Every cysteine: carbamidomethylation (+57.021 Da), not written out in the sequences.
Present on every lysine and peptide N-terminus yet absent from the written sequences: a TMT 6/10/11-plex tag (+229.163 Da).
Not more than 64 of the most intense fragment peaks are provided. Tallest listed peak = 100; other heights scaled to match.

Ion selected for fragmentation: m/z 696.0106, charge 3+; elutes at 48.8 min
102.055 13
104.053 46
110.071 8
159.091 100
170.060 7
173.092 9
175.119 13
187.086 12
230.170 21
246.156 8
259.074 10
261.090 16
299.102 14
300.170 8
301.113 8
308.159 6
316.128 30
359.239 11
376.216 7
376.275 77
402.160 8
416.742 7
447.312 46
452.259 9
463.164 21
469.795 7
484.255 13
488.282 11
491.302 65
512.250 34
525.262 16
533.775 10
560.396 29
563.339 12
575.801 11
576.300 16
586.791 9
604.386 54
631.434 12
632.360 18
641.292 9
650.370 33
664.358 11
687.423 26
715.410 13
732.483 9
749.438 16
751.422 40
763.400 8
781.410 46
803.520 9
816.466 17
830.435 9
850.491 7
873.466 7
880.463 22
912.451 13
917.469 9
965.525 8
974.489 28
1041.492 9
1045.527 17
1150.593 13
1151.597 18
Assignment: SFVSMMEAGSDNLEIAR (prob. 99%)
PTMs: only the fixed ones
Molecular formula: C85[13C]4H145N22[15N]O30S2
Precursor mass error: +1.2 ppm
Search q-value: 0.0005
Neutral mass: 2085.010 Da
Order not shown by the fragments: S1-V3, N12-L13
Assignments:
102.055 13 immonium E
104.053 46 immonium M
110.071 8 n/a
159.091 100 n/a
170.060 7 n/a
173.092 9 n/a
175.119 13 y1+
187.086 12 n/a
230.170 21 intact tag
246.156 8 y2+
259.074 10 n/a
261.090 16 n/a
299.102 14 n/a
300.170 8 n/a
301.113 8 n/a
308.159 6 n/a
316.128 30 n/a
359.239 11 y3+
376.216 7 n/a
376.275 77 n/a
402.160 8 n/a
416.742 7 n/a
447.312 46 n/a
452.259 9 n/a
463.164 21 int. MMEA
469.795 7 n/a
484.255 13 n/a
488.282 11 y4+
491.302 65 n/a
512.250 34 n/a
525.262 16 n/a
533.775 10 n/a
560.396 29 n/a
563.339 12 b3+
575.801 11 n/a
576.300 16 n/a
586.791 9 n/a
604.386 54 n/a
631.434 12 n/a
632.360 18 b4-H2O+
641.292 9 n/a
650.370 33 b4+
664.358 11 n/a
687.423 26 n/a
715.410 13 y6+
732.483 9 n/a
749.438 16 n/a
751.422 40 n/a
763.400 8 b5-H2O+
781.410 46 b5+
803.520 9 n/a
816.466 17 n/a
830.435 9 y7+
850.491 7 n/a
873.466 7 n/a
880.463 22 n/a
912.451 13 b6+
917.469 9 y8+
965.525 8 n/a
974.489 28 y9+
1041.492 9 b7+
1045.527 17 y10+
1150.593 13 n/a
1151.597 18 n/a

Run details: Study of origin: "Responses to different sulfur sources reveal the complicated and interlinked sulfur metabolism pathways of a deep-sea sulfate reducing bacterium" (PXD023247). This sample is of Oceanidesulfovibrio marinus origin. Recorded for this sample: run type: fraction series; strain: CS1; material: cells. Proteins were subjected to digestion with trypsin. Mass spectrometer Q Exactive Plus, fragmentation HCD.